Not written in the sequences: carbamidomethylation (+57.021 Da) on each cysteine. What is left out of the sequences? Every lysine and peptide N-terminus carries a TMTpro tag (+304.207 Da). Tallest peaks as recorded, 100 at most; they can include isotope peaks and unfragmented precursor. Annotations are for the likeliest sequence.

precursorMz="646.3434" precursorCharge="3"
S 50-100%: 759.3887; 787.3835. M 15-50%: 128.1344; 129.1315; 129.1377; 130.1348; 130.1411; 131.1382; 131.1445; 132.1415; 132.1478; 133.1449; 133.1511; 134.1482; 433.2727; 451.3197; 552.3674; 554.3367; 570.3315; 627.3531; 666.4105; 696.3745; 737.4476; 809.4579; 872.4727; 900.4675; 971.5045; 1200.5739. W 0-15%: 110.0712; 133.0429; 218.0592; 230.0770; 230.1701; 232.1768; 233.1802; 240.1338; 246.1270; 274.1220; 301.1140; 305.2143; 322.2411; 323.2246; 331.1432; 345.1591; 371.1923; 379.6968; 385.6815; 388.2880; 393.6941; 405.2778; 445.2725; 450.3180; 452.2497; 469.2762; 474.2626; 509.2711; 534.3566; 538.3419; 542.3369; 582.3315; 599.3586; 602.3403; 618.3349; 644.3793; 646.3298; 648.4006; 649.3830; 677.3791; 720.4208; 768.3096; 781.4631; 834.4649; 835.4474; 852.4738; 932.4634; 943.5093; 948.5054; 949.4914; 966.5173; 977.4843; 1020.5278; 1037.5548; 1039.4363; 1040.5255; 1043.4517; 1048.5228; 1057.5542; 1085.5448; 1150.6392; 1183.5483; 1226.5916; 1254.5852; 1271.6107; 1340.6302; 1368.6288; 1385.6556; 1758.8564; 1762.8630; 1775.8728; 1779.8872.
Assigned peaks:
110.0712: immonium H
128.1344: reporter
129.1315: reporter
129.1377: reporter
130.1348: reporter
130.1411: reporter
131.1382: reporter
131.1445: reporter
132.1415: reporter
132.1478: reporter
133.0429: immonium C(cam)
133.1449: reporter
133.1511: reporter
134.1482: reporter
218.0592: GC internal
230.0770: ND internal
246.1270: CL-CO internal
274.1220: CL internal
301.1140: AND internal
305.2143: cleaved tag
331.1432: GCL internal
345.1591: CLA internal
385.6815: b4-NH3²⁺
405.2778: a1
433.2727: b1
451.3197: y1
534.3566: y2-H2O
542.3369: a2
552.3674: y2
570.3315: b2
599.3586: a3
627.3531: b3
648.4006: y3-H2O
649.3830: y3-NH3
666.4105: y3
720.4208: y4-NH3
737.4476: y4
759.3887: a4
787.3835: b4
834.4649: y5-H2O
835.4474: y5-NH3
852.4738: y5
872.4727: a5
900.4675: b5
943.5093: a6
948.5054: y6-H2O
949.4914: y6-NH3
966.5173: y6
971.5045: b6
1020.5278: y7-NH3
1037.5548: y7
1057.5542: a7
1085.5448: b7
1150.6392: y8
1183.5483: b8-NH3
1200.5739: b8
1254.5852: b9-NH3
1271.6107: b9
1368.6288: b10-NH3
1385.6556: b10
Top hit: QHGCLANDANTK
ID confidence: 99%
Next best: none in contention
PTMs: only the fixed ones
Calculated mass: 1936.0082 Da
Mass error: +0.1 ppm

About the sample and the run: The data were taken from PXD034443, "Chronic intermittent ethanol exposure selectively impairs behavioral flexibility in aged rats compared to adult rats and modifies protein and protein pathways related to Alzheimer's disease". The sample material stems from Rattus norvegicus. Recorded for this sample: material: hippocampus; time: aged (70 weeks old at start); tmt mix: ethanol gavage and water gavage rats; fraction: 23. Cleaved with trypsin. What were the spectra measured on? Q Exactive HF.